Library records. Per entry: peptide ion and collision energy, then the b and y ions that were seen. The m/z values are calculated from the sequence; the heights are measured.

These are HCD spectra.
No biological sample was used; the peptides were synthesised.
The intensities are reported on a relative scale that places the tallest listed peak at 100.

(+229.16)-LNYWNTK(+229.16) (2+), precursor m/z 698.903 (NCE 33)
343.2543	100	b1
376.2757	56	y1
457.2972	82	b2
477.3234	50	y2
591.3663	75	y3
620.3605	64	b3
777.4457	64	y4
806.4398	32	b4
920.4828	26	b5
940.5090	30	y5
1021.5305	12	b6
1054.5519	62	y6

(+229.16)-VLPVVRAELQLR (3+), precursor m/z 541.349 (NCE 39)
175.1190	57	y1
288.2030	6	y2
329.2386	39	b1
416.2616	7	y3
442.3227	100	b2
443.2669	3	y7(2+)
447.3103	11	b6(2+)
482.8289	3	b7(2+)
492.8011	3	y8(2+)
529.3456	27	y4
539.3754	7	b3
542.3353	1	y9(2+)
547.3502	52	b8(2+)
590.8617	26	y10(2+)
603.8922	25	b9(2+)
638.4438	47	b4
647.4037	21	y11(2+)
658.3882	16	y5
667.9215	41	b10(2+)
724.4636	10	b11(2+)
729.4254	42	y6
737.5123	8	b5
885.5265	1	y7
1093.6931	1	b8
1180.7161	5	y10
1206.7771	1	b9
1293.8002	1	y11
1334.8357	2	b10

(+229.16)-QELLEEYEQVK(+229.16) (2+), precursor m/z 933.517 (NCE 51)
358.2288	86	b1
376.2757	17	y1
475.3441	4	y2
487.2714	100	b2
600.3555	32	b3
713.4395	11	b4
842.4821	6	b5
971.5247	2	b6

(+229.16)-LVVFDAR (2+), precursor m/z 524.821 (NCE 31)
175.1190	5	y1
246.1561	100	y2
343.2543	8	b1
442.3227	9	b2
541.3911	9	b3
607.3198	2	y5
688.4595	4	b4
706.3882	4	y6
803.4865	67	b5
874.5236	2	b6

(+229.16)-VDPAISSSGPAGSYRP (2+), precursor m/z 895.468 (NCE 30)
329.2386	15	b1
444.2656	100	b2
579.2885	1	y5
612.3555	5	b4
725.4395	8	b5
804.3999	3	y8
812.4716	2	b6
837.9361	16	b15(2+)
891.4319	3	y9
899.5035	1	b7
978.4639	2	y10
986.5356	2	b8
1043.5570	3	b9
1065.4960	8	y11
1178.5801	2	y12
1211.6470	2	b11
1249.6172	3	y13
1268.6685	1	b12
1346.6699	57	y14
1461.6969	8	y15

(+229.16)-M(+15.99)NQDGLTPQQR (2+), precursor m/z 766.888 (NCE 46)
175.1190	62	y1
303.1775	13	y2
377.2056	4	b1
431.2361	3	y3
491.2485	2	b2
528.2889	59	y4
629.3365	9	y5
734.3340	2	b4
742.4206	5	y6
791.3555	5	b5
799.4421	100	y7
904.4396	2	b6
914.4690	9	y8
1042.5276	3	y9
1156.5706	8	y10

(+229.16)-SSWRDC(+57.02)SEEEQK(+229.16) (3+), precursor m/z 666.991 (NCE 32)
431.2245	100	b5(2+)
504.3343	100	y2
619.2771	100	b8(2+)
633.3769	100	y3
683.7984	100	b9(2+)
748.3197	100	b10(2+)

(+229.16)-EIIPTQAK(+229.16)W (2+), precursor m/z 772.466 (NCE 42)
359.2128	100	b1
472.2969	85	b2
562.3550	16	y2
585.3809	39	b3
633.3922	13	y3
670.4211	1	b8(2+)
761.4507	6	y4
783.4814	2	b5
862.4984	5	y5
911.5400	2	b6
959.5512	28	y6
982.5771	2	b7
1072.6353	3	y7
1185.7194	1	y8

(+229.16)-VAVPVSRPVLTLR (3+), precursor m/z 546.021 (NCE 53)
175.1190	81	y1
288.2030	7	y2
329.2386	52	b1
389.2507	4	y3
400.2757	100	b2
469.8029	3	b7(2+)
499.3441	59	b3
502.3347	5	y4
518.3292	1	b8(2+)
567.8635	1	b9(2+)
569.3588	1	y10(2+)
596.3969	1	b4
601.4032	3	y5
654.4115	2	y12(2+)
695.4653	2	b5
698.4559	11	y6

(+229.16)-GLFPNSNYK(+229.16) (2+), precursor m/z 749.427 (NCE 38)
287.1917	53	b1
376.2757	40	y1
400.2757	100	b2
476.2585	4	y6(2+)
539.3391	19	y2
547.3442	70	b3
549.7927	2	y7(2+)
644.3969	1	b4
653.3820	11	y3
740.4140	17	y4
758.4398	7	b5
845.4719	4	b6
854.4570	7	y5
951.5097	48	y6
959.5148	8	b7
1098.5781	9	y7
1122.5781	2	b8
1211.6622	2	y8

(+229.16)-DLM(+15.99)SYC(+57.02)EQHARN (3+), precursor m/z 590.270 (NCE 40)
133.0608	4	y1
249.1326	13	y4(2+)
289.1619	17	y2
345.1971	50	b1
360.1990	43	y3
457.6985	6	y7(2+)
458.2812	100	b2
497.2579	52	y4
539.2302	2	y8(2+)
582.7462	1	y9(2+)
605.3166	48	b3
625.3165	31	y5
692.3486	48	b4
754.3591	28	y6
855.4120	10	b5
914.3897	30	y7
1015.4426	2	b6
1077.4530	4	y8
1144.4852	1	b7
1164.4851	3	y9

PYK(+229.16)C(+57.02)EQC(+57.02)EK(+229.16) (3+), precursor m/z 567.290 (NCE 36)
261.1234	25	b2
309.6943	27	b3(2+)
376.2757	92	y1
389.7096	23	b4(2+)
454.2309	33	b5(2+)
505.3183	66	y2
518.2602	25	b6(2+)
618.3813	37	b3
665.3490	100	y3
720.3730	57	y7(2+)
778.4119	9	b4
793.4075	68	y4
801.9047	46	y8(2+)
907.4545	14	b5
922.4501	17	y5
1082.4808	19	y6

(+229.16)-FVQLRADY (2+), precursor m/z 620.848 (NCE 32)
182.0812	7	y1
297.1081	6	y2
368.1452	2	y3
377.2386	12	b1
437.2790	15	b5(2+)
472.7976	5	b6(2+)
476.3070	11	b2
524.2463	3	y4
530.3110	100	b7(2+)
604.3656	26	b3
637.3304	2	y5
717.4497	12	b4
765.3890	6	y6
864.4574	13	y7